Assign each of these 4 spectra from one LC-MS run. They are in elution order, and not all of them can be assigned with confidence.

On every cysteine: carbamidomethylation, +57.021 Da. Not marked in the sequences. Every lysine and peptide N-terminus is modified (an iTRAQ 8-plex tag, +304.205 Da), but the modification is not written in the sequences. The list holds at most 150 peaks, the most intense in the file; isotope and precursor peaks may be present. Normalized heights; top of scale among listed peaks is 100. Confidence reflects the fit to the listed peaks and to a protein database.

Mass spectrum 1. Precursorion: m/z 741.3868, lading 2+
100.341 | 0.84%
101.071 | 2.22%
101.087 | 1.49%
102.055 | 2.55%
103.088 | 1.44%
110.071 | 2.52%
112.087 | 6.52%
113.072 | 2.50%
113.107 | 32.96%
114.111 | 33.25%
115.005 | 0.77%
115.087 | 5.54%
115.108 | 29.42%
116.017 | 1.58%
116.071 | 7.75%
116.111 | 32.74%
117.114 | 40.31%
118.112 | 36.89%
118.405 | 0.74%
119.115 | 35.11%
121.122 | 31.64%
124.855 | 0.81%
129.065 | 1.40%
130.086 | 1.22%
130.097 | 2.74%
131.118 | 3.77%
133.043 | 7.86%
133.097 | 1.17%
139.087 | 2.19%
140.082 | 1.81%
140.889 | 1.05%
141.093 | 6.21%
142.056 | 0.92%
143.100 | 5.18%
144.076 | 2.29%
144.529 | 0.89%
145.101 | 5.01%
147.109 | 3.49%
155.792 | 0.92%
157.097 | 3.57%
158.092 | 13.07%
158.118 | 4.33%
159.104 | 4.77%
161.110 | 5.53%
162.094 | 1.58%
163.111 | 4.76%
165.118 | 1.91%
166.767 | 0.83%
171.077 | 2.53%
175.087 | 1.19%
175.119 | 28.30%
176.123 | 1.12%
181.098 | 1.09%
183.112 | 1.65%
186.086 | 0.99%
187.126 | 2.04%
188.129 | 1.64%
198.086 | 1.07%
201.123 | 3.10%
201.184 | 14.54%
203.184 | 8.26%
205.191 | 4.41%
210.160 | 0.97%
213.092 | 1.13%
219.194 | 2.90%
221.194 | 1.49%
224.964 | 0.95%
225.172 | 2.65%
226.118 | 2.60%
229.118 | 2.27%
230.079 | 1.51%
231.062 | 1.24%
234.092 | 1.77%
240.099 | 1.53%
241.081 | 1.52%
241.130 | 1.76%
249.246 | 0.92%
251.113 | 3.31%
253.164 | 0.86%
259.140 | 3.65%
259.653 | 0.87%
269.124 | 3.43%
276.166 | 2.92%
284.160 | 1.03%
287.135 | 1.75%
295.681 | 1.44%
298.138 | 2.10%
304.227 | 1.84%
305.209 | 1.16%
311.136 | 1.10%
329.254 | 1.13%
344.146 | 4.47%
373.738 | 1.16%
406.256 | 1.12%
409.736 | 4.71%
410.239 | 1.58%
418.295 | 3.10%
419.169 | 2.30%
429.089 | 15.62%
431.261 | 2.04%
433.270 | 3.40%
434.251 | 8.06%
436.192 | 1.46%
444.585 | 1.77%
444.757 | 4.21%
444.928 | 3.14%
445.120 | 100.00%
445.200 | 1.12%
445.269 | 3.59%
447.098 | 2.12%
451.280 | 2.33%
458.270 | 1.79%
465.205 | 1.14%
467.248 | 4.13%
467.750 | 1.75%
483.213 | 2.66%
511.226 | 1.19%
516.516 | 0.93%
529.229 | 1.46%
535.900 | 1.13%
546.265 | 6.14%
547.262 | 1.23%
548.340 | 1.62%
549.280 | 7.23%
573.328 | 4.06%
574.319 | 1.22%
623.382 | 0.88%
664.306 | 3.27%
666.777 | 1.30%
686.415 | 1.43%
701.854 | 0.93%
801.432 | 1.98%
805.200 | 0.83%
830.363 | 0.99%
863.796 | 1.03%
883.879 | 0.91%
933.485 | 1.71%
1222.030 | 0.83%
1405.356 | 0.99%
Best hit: not identified

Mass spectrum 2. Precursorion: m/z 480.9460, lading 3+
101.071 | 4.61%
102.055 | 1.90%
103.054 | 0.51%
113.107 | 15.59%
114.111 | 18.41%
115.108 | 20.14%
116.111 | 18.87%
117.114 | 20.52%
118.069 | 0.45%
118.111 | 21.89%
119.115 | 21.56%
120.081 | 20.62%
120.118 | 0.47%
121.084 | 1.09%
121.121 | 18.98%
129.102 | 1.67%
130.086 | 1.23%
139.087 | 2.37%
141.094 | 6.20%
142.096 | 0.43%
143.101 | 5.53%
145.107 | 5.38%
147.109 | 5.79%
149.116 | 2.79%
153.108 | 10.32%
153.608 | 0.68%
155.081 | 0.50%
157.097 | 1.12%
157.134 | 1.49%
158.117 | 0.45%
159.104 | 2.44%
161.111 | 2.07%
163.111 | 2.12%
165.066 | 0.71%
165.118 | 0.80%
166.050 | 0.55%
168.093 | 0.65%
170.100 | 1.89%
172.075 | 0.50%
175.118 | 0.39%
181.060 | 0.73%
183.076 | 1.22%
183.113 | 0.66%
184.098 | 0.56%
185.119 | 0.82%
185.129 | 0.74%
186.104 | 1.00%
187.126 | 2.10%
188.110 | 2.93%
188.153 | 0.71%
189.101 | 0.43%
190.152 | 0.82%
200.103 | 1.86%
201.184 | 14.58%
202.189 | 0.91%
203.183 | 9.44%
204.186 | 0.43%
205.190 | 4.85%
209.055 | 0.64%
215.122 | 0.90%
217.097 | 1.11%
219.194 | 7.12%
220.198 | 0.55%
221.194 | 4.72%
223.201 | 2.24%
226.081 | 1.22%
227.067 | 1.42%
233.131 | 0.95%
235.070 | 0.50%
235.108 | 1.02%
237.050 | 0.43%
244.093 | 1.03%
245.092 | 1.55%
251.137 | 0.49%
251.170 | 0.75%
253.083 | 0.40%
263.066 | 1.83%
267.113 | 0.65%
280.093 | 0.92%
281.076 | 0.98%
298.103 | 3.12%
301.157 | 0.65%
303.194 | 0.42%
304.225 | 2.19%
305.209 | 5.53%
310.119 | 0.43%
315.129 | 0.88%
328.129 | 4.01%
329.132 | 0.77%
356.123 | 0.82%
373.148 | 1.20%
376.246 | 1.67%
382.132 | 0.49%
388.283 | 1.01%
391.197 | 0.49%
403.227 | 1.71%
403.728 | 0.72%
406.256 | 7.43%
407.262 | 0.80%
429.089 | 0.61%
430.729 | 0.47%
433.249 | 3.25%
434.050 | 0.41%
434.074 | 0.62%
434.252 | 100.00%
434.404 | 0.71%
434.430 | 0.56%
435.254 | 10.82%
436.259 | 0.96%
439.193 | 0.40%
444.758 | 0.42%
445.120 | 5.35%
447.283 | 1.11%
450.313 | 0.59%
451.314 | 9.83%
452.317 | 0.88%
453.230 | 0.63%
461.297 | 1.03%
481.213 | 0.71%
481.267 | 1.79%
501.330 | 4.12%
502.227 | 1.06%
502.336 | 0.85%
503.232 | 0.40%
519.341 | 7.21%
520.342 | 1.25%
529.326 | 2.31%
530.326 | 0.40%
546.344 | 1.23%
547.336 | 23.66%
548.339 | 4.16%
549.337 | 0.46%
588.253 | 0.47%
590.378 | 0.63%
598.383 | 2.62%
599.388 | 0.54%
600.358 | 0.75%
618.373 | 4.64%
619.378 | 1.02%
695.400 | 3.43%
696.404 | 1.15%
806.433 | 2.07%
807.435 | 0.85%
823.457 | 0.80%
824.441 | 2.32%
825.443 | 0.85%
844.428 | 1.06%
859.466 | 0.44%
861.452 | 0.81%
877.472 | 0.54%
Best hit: QNTTGSPK, probability 0.70
Marked peaks: 101.071 -> immonium Q; 113.107 -> tag reporter; 114.111 -> tag reporter; 115.108 -> tag reporter; 116.111 -> tag reporter; 117.114 -> tag reporter; 118.111 -> tag reporter; 119.115 -> tag reporter; 120.118 -> tag reporter; 121.121 -> tag reporter; 305.209 -> tag ion; 451.314 -> y1; 452.317 -> y1 iso1; 618.373 -> y3-NH3; 619.378 -> y3-NH3 iso1; 806.433 -> b5; 807.435 -> b5 iso1; 877.472 -> y6-NH3

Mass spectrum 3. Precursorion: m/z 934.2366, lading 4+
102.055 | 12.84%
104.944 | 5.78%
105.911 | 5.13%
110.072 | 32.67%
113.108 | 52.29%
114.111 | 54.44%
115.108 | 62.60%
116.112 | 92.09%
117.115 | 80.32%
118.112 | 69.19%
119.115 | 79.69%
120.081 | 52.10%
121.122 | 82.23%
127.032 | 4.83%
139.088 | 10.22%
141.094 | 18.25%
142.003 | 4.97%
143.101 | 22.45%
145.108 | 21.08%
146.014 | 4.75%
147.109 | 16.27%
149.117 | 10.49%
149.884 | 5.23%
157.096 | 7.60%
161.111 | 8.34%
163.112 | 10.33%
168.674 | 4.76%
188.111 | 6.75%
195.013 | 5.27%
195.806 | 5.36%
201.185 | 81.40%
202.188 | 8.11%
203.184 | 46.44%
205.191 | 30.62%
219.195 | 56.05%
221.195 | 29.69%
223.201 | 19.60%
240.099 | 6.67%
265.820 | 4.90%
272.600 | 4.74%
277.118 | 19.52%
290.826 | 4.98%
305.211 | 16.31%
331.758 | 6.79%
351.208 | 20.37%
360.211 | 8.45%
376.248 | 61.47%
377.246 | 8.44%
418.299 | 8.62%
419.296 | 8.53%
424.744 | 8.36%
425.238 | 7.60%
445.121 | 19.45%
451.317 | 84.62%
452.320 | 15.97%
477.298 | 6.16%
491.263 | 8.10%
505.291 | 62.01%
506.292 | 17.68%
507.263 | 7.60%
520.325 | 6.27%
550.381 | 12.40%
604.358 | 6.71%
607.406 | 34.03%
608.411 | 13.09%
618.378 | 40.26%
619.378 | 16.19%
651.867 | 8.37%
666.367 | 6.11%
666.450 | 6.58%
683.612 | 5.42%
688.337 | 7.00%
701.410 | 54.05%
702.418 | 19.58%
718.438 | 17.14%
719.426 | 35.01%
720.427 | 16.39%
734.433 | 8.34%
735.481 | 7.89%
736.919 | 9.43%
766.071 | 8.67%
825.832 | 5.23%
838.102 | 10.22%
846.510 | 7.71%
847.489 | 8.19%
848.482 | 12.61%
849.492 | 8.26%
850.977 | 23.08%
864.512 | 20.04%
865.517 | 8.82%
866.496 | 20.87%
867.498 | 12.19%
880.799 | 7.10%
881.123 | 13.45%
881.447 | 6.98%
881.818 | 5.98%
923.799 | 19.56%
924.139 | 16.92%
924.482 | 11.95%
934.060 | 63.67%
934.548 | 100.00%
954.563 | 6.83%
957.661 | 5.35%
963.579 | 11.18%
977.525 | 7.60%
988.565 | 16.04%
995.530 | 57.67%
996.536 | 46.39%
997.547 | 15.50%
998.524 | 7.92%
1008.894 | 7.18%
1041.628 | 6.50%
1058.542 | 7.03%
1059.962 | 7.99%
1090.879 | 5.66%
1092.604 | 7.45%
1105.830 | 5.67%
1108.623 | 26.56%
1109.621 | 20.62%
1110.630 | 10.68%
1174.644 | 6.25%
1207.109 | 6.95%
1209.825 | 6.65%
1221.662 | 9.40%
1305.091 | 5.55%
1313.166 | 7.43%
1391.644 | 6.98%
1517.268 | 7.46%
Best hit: no peptide assigned

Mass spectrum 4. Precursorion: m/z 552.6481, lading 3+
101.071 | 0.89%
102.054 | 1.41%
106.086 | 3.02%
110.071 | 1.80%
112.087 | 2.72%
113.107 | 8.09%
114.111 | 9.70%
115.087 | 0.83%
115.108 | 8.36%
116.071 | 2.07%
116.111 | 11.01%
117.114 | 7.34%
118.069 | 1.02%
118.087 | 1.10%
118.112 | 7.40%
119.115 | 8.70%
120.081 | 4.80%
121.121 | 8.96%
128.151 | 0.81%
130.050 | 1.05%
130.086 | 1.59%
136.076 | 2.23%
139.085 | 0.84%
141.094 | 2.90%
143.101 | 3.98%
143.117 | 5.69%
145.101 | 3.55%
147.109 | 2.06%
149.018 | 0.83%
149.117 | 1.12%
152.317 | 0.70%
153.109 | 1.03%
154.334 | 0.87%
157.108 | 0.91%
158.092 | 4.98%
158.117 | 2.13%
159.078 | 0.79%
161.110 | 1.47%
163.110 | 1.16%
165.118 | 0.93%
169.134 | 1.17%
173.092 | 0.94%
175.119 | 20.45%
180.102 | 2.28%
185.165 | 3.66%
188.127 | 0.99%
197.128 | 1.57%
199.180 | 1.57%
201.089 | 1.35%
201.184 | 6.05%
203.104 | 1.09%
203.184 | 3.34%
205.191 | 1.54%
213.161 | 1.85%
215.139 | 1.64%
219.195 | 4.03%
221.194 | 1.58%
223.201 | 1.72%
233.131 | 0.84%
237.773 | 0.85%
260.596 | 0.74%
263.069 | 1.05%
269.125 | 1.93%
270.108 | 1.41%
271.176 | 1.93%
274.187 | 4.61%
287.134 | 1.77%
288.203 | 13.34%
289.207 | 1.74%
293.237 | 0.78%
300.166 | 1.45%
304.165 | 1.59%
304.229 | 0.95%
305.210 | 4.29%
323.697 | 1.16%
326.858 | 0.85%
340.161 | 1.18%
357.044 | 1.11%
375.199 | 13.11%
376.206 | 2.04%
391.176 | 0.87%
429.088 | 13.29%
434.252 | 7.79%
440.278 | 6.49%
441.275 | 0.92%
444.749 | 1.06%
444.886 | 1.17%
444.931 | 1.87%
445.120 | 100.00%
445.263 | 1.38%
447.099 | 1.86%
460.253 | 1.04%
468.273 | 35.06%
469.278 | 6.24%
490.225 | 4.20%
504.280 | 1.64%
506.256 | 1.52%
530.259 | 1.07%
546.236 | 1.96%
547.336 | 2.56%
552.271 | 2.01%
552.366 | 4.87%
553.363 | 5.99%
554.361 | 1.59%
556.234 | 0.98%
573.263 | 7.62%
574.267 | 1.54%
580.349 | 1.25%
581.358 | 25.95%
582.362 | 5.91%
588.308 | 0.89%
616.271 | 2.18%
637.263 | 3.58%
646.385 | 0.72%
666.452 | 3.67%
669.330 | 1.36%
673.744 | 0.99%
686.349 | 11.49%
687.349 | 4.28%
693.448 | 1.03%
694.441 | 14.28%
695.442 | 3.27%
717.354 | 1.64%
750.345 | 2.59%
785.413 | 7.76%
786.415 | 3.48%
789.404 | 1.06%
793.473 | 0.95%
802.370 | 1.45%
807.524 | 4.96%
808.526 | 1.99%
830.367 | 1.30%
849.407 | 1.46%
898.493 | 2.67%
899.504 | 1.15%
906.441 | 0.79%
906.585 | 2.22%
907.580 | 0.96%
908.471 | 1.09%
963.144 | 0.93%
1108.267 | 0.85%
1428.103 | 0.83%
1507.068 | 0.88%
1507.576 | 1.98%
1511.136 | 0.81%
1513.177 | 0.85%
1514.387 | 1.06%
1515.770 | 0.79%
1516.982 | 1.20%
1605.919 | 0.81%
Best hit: YLLLVLM[Oxidation]DAER, probability 0.99
Precursor error: -2.8 ppm
Backbone bonds with an ion: 10 of 10
Marked peaks: 102.054 -> immonium E; 112.087 -> immonium R-NH3; 113.107 -> tag reporter; 114.111 -> tag reporter; 115.108 -> tag reporter; 116.111 -> tag reporter; 117.114 -> tag reporter; 118.112 -> tag reporter; 119.115 -> tag reporter; 121.121 -> tag reporter; 136.076 -> immonium Y; 157.108 -> y1-H2O; 158.092 -> y1-NH3; 175.119 -> y1; 287.134 -> y2-NH3; 304.165 -> y2; 305.210 -> tag ion; 375.199 -> y3; 376.206 -> y3 iso1; 440.278 -> a1; 441.275 -> a1 iso1; 468.273 -> b1; 469.278 -> b1 iso1; 490.225 -> y4; 573.263 -> y5-CH4SO; 574.267 -> y5-CH4SO iso1; 581.358 -> b2; 582.362 -> b2 iso1; 637.263 -> y5; 666.452 -> a3; 686.349 -> y6-CH4SO; 687.349 -> y6-CH4SO iso1; 694.441 -> b3; 695.442 -> b3 iso1; 750.345 -> y6; 785.413 -> y7-CH4SO; 786.415 -> y7-CH4SO iso1; 807.524 -> b4; 808.526 -> b4 iso1; 849.407 -> y7; 898.493 -> y8-CH4SO; 899.504 -> y8-CH4SO iso1; 906.585 -> b5; 907.580 -> b5 iso1

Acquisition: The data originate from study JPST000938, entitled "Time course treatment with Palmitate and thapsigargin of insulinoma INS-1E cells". The sample was prepared from Rattus rattus. Experimental condition: material: INS-1E insulinoma cells; strain: INS-1E. The digestion used trypsin. Spectra were recorded on LTQ Orbitrap Velos using HCD fragmentation.